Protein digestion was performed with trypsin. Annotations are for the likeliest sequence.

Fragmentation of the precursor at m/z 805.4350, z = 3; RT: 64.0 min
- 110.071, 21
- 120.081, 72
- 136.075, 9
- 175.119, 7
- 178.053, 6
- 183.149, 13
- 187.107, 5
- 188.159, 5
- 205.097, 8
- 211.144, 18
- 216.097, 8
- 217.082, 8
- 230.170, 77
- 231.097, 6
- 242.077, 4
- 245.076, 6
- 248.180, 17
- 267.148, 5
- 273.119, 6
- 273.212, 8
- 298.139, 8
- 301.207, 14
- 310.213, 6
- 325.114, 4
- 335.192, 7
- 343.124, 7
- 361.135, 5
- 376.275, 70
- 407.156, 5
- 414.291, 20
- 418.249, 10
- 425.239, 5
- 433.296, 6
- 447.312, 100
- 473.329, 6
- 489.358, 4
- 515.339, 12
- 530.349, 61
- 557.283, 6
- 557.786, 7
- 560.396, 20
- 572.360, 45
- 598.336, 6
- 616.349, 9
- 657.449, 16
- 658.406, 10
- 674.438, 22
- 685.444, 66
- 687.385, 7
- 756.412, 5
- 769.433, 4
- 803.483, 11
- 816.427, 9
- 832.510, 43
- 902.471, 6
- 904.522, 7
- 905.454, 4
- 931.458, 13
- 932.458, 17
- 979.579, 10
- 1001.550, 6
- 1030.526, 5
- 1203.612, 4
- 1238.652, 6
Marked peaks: 376.275 y1+, 447.312 y2+, 560.396 y3+, 674.438 y4+, 803.483 y5+, 904.522 y6+, 301.207 b1+, 414.291 b2+, 515.339 b3+, 572.360 b4+, 685.444 b5+, 832.510 b6+, 979.579 b7+, 1238.652 b10+, 1001.550 y7-NH3+, 273.212 a1+, 657.449 a5+, 205.097 int FG, 216.097 int NT, 217.082 int DT, 231.097 int TE, 273.119 int TGN, 361.135 int GSDT, 407.156 int FGSD, 120.081 F immonium, 230.170 cleaved tag
Hits:
  (+229.16)-AITGIFFGSDTGNTENIAK(+229.16) [very strong, 99%]
Molecular formula: C102[13C]8H174N24[15N]2O34; Precursor error: -2.6 ppm; Share of listed intensity explained: 65%; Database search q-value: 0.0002; Measured neutral mass: 2413.283 Da; Order not fixed by the main ion series: G8-D10, T11-N13